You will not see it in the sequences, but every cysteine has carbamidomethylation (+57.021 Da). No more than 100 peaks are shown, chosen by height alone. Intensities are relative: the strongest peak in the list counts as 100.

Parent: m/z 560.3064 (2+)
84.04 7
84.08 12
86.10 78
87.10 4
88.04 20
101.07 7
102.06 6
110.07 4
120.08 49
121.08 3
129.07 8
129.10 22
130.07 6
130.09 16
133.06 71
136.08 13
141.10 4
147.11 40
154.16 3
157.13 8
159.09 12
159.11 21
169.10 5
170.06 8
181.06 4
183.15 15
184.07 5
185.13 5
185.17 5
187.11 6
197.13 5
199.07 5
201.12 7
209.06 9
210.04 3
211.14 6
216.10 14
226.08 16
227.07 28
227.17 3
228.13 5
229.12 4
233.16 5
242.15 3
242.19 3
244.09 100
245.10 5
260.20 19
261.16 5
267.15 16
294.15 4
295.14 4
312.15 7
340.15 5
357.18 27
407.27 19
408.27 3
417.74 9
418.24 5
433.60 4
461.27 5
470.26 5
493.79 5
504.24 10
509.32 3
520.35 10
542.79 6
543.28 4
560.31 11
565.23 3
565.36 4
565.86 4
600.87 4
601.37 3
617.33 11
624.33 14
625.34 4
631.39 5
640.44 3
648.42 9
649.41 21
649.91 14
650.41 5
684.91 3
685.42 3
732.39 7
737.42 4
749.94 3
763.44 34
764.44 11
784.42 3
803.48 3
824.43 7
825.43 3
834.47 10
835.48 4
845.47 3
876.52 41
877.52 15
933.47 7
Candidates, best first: {"DQLDQLFIK": "near certain"}
PTMs: none; Elemental formula: C51H82N12O16; Theoretical neutral mass: 1118.5972 Da; Mass error: +1.0 ppm; Intensity explained: 58%; Bond coverage: 6 of 8; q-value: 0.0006; Protein match: Importin N-terminal domain-containing protein (PSYICH_LOCUS637, A0A9P0G7Q8); Measured neutral mass: 1118.598 Da; Residues the ladder does not order: D1-Q2, D4-Q5
Peak identities: y1 = 147.11 | y2 = 260.20 | y3 = 407.27 | y4 = 520.35 | y6 = 763.44 | y7 = 876.52 | b2 = 244.09 | b3 = 357.18 | y1-H2O = 129.10 | y1-NH3 = 130.09 | y2-H2O = 242.19 | y5-NH3 = 631.39 | y8-H2O^2 = 493.79 | b2-H2O = 226.08 | b2-NH3 = 227.07 | b3-NH3 = 340.15 | a1 = 88.04 | a2 = 216.10 | internal LD-CO = 201.12 | internal LD = 229.12 | internal LF-CO = 233.16 | internal QL = 242.15 | internal LF = 261.16 | internal LDQL = 470.26 | internal DQLF = 504.24 | immonium Q-NH3 = 84.04 | immonium K-NH3 = 84.08 | immonium L/I = 86.10 | immonium Q = 101.07 | immonium F = 120.08 | immonium L/I M+1 = 87.10 | immonium F M+1 = 121.08 | b2 M+1 = 245.10 | y3 M+1 = 408.27 | y6 M+1 = 764.44 | y7 M+1 = 877.52

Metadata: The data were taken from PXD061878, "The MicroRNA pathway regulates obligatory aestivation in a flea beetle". Sample from Psylliodes chrysocephalus. Conditions of this sample: material: whole body, adult females (pool of 4). enzyme=trypsin. For these measurements the instrument was Q Exactive and fragmentation was done by HCD.